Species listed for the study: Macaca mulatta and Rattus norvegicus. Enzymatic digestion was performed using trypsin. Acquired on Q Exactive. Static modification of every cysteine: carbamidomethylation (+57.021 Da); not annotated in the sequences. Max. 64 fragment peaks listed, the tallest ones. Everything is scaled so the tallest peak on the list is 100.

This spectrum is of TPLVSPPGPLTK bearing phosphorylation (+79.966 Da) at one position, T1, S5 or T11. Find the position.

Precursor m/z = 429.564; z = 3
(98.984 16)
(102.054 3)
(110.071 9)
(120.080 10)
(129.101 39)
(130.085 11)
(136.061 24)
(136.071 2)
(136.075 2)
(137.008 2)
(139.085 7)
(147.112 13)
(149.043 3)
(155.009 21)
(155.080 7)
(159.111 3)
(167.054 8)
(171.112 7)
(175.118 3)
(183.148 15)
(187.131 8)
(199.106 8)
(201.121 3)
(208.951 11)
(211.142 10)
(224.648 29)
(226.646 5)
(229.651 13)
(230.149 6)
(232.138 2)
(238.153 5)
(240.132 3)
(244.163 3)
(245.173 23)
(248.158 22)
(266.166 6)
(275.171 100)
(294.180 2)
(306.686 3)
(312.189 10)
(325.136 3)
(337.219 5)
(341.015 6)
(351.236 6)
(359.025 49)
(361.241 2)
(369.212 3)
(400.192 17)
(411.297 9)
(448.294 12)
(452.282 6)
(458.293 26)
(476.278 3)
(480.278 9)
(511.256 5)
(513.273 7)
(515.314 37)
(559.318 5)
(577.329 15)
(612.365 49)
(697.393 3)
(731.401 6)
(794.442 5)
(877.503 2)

S5 is the modified position, so the peptide reads TPLVS[Phospho]PPGPLTK. Judged by b(2)+ at 199.106 and b(3)+ at 312.189, the fit is to S5 and not to T1. The evidence from y(4)+ at 458.293, y(5)+ at 515.314 and y(6)+ at 612.365 fits S5 and not T11.

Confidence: 99%
Fragment matches:
  129.101 y(1)-H2O+
  130.085 y(1)-NH3+
  147.112 y(1)+
  171.112 a(2)+
  199.106 b(2)+
  229.651 y(4)++
  230.149 y(2)-H2O+
  248.158 y(2)+
  294.180 b(3)-H2O+
  306.686 y(6)++
  312.189 b(3)+
  361.241 y(3)+
  369.212 int(GPLT)
  458.293 y(4)+
  480.278 b(5)-H3PO4+
  515.314 y(5)+
  577.329 b(6)-H3PO4+
  612.365 y(6)+
  731.401 b(8)-H3PO4+
  877.503 y(9)-H3PO4+